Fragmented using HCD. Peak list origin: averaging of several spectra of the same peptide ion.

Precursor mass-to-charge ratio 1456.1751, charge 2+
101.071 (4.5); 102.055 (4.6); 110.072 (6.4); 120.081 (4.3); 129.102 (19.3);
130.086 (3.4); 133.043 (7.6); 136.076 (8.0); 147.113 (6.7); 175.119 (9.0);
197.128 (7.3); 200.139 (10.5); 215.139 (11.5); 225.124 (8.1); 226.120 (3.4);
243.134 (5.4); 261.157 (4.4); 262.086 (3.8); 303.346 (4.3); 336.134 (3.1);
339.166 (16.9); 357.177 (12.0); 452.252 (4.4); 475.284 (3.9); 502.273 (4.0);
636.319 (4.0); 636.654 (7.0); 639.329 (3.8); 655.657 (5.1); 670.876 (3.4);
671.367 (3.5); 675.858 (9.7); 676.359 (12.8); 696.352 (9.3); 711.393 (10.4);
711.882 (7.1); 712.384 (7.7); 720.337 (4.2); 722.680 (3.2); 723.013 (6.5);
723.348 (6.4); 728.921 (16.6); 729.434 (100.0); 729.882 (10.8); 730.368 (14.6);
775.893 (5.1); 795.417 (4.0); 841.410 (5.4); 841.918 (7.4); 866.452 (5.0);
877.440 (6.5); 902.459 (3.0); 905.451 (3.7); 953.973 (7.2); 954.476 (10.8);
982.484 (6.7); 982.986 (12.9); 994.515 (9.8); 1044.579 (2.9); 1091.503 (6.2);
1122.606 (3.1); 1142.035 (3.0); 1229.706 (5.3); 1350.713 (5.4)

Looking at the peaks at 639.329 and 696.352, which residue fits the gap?
That is a gap of 57.023, so it matches glycine (G) (residue mass 57.021).

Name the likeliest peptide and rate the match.
1) ELNIC(cam)TGC(cam)GPGAMEAPMKGAAVGHAQQR (near certain)

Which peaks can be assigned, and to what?
339.166: b3-H2O; 982.986: y20²⁺ M+1; 357.177: b3; 215.139: a2; 954.476: y19²⁺ M+1; 994.515: y10; 696.352: y6; 175.119: y1; 225.124: b2-H2O; 133.043: C(cam) immonium; 841.918: y16²⁺ M+1; 953.973: y19²⁺; 982.484: y20²⁺; 110.072: H immonium; 243.134: b2; 1350.713: y13; 841.410: y16²⁺; 775.893: y15²⁺; 866.452: y8; 102.055: a1; 101.071: Q immonium; 452.252: b4-H2O; 502.273: y4; 795.417: y7; 639.329: y5; 905.451: y18²⁺; 226.120: int PGA; 1122.606: y11

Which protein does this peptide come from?
Pyrimidine/purine nucleotide 5'-monophosphate nucleosidase (ppnN, P0ADR8), residues 178 to 205.

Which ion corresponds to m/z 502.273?
The identity of the m/z 502.273 peak is y4: the last 4 residues (AQQR), charge 1+.

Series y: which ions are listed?
y1, y4, y5, y6, y7, y8, y10, y11, y13, y15, y16, y18, y19 and y20.